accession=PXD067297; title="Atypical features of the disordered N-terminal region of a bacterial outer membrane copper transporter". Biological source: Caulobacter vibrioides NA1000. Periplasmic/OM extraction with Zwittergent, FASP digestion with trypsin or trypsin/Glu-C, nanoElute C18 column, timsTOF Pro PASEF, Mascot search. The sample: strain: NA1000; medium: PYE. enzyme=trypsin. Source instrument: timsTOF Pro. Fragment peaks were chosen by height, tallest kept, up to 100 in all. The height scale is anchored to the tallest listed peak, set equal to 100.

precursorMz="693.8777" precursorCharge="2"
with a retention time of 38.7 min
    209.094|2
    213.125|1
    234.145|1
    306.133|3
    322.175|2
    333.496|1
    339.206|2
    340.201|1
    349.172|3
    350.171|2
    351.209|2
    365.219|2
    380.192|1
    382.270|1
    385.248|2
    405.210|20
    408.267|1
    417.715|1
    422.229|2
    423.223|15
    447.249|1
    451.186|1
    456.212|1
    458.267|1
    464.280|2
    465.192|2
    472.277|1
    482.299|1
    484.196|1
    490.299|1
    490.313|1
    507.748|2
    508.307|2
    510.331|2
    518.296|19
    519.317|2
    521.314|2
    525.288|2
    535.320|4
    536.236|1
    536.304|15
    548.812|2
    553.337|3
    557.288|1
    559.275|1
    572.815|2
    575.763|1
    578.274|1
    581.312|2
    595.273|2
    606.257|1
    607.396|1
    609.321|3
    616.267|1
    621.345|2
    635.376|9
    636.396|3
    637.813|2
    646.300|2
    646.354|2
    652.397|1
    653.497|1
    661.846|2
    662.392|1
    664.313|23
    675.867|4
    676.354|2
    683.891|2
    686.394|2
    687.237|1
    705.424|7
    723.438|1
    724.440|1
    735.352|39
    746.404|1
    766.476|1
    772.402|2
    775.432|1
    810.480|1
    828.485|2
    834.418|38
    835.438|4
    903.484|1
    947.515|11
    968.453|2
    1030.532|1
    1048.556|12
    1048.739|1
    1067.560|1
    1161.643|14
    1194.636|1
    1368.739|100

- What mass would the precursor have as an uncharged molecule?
  By the relation M = (m/z − 1.00728) × 2, M is 1385.741 Da.

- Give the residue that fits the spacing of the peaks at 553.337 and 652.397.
  The difference is 99.060, which corresponds to valine (V), residue mass 99.068.

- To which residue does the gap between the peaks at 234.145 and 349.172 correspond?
  They sit 115.027 apart, and that matches aspartate (D) (residue mass 115.027).

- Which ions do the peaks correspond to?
  234.145 -> y2 +SK, 349.172 -> y3 +D, 664.313 -> y6 +SLD, 735.352 -> y7 +A, 834.418 -> y8 +V, 417.715 -> y8++, 947.515 -> y9 +L, 1048.556 -> y10 +T, 1161.643 -> y11 +I, 581.312 -> y11++, 339.206 -> b3 +QPI, 553.337 -> b5 +TL, 652.397 -> b6 +V, 723.438 -> b7 +A, 810.480 -> b8 +S, 559.275 -> y5-H2O, 646.300 -> y6-H2O, 1030.532 -> y10-H2O, 572.815 -> y11-NH3++, 621.345 -> y12-NH3++, 209.094 -> b2-NH3, 322.175 -> b3-NH3, 423.223 -> b4-NH3, 535.320 -> b5-H2O, 536.304 -> b5-NH3, 635.376 -> b6-NH3, 705.424 -> b7-H2O, 385.248 -> internal-TLVA

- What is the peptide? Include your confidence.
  {"QPITLVASLDDSK": "very high"}

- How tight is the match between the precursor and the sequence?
  Error in ppm: +0.5 (calculated m/z 693.8774).